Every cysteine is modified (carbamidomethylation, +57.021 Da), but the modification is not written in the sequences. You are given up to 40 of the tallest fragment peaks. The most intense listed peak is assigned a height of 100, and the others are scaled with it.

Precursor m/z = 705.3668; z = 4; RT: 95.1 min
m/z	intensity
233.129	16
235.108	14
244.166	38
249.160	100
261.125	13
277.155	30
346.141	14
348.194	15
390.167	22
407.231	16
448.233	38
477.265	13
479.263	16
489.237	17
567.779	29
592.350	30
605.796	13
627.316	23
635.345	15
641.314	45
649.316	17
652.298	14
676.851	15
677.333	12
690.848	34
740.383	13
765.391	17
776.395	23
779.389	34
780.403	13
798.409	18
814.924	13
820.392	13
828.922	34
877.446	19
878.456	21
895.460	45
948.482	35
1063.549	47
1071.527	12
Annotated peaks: 249.160 a2; 1063.549 y9; 895.460 y7; 448.233 y7++; 244.166 y2; 948.482 y8-H2O; 828.922 b14++; 779.389 b13++; 277.155 b2; 390.167 internal PYE; 878.456 b15++; 877.446 y7-H2O; 798.409 y6; 489.237 internal PYEV; 233.129 internal PY-CO; 407.231 y3; 635.345 y5; 348.194 b3; 652.298 internal PYEVY; 261.125 internal PY
Suggested sequence: YIAVIQRPDCHGFVVPAPYEVYPK (probable, 90%)
Chemical formula: C133H196N32O34S
Calculated monoisotopic mass: 2817.4312 Da
Precursor mass error: +2.4 ppm
Intensity explained: 61%
Measured neutral mass: 2817.438 Da
Order not shown by the fragments: Y1-I2, V4-F13, P16-A17, E20-V21, P23-K24

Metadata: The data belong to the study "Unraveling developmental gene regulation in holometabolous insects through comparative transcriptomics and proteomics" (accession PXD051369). Source organism: Bombyx mori. The sample: material: whole animal; time: pupa, day 3 post-pupation; stage: pupa. For digestion, trypsin was used. The instrument was Orbitrap Exploris 480, and the fragmentation method was HCD.